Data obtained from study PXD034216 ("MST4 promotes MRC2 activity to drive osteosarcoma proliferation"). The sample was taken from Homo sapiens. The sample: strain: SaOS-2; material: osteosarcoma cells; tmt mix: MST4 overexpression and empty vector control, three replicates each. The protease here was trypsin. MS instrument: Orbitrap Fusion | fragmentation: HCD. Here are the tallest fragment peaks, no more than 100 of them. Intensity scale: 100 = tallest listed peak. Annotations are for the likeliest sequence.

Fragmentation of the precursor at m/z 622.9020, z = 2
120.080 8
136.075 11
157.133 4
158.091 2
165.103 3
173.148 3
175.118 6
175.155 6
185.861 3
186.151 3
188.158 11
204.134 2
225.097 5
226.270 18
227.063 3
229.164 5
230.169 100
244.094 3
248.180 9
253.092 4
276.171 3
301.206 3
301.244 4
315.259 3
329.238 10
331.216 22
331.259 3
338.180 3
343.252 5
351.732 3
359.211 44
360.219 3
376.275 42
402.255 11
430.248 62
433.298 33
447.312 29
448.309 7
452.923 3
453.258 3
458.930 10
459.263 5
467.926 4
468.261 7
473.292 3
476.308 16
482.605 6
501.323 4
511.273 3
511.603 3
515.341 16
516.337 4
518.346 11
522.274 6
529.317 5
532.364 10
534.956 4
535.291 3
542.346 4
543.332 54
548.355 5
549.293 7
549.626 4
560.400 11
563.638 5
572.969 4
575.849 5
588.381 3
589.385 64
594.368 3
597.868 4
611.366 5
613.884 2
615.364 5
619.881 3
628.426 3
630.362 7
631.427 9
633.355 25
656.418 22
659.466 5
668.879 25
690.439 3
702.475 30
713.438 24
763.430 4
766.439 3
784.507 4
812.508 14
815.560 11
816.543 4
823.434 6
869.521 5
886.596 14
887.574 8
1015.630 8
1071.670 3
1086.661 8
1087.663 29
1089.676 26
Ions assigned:
376.28: y1 +K(tmt)
433.30: y2 +G
532.36: y3 +V
589.39: y4 +G
702.48: y5 +I
815.56: y6 +I
886.60: y7 +A
359.21: b1 +(tmt)-E
430.25: b2 +A
543.33: b3 +I
656.42: b4 +I
713.44: b5 +G
812.51: b6 +V
869.52: b7 +G
331.22: a1
402.26: a2
515.34: a3
628.43: a4
784.51: a6
230.17: cleaved tag
Rank 1: (tmt)-EAIIGVGK(tmt)
Assignment confidence: 0.99
Mods: a TMT 6/10/11-plex tag on the N-terminus and a TMT 6/10/11-plex tag on K8 | Elemental formula: C51[13C]8H103N11[15N]2O15 | Theoretical neutral mass: 1243.7906 Da | Share of listed intensity explained: 52% | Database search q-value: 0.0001 | Measured neutral mass: 1243.789 Da